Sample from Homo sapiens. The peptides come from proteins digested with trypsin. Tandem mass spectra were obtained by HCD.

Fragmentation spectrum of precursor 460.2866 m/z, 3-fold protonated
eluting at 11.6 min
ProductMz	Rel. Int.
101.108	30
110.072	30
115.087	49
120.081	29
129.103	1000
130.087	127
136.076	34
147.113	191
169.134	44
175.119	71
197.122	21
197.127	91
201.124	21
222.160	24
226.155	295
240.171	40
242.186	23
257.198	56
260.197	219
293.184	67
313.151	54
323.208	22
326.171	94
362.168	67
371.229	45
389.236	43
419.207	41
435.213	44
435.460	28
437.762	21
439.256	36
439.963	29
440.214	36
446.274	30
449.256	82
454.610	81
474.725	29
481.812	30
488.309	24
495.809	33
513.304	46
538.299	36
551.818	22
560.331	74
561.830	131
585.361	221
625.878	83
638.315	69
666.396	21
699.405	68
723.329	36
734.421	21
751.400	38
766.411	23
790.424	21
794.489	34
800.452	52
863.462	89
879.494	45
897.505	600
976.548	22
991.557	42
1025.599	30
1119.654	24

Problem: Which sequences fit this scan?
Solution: KKPKPTNPVEIK
Probability correct: 0.99

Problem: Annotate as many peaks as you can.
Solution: 101.108 [a1], 129.103 [b2++], 130.087 [y1-NH3], 147.113 [y1], 169.134 [int(PV-CO)], 197.127 [int(PV)], 226.155 [int(KP)], 240.171 [b2-NH3], 242.186 [y2-H2O], 257.198 [b2], 260.197 [y2], 293.184 [y5++], 313.151 [int(PTN)], 323.208 [int(PKP)], 326.171 [int(PVE)], 371.229 [y3-H2O], 389.236 [y3], 437.762 [b8-NH3++], 439.256 [int(PVEI)], 440.214 [int(NPVE)], 446.274 [b8++], 449.256 [y8++], 454.610 [p-NH3+++], 488.309 [y4], 495.809 [b9++], 513.304 [y9++], 538.299 [int(PKPTN)], 551.818 [b10-NH3++], 560.331 [b10++], 561.830 [y10++], 585.361 [y5], 625.878 [y11++], 638.315 [int(PTNPVE)], 699.405 [y6], 794.489 [b7], 800.452 [y7], 879.494 [y8-H2O], 897.505 [y8], 1025.599 [y9], 1119.654 [b10]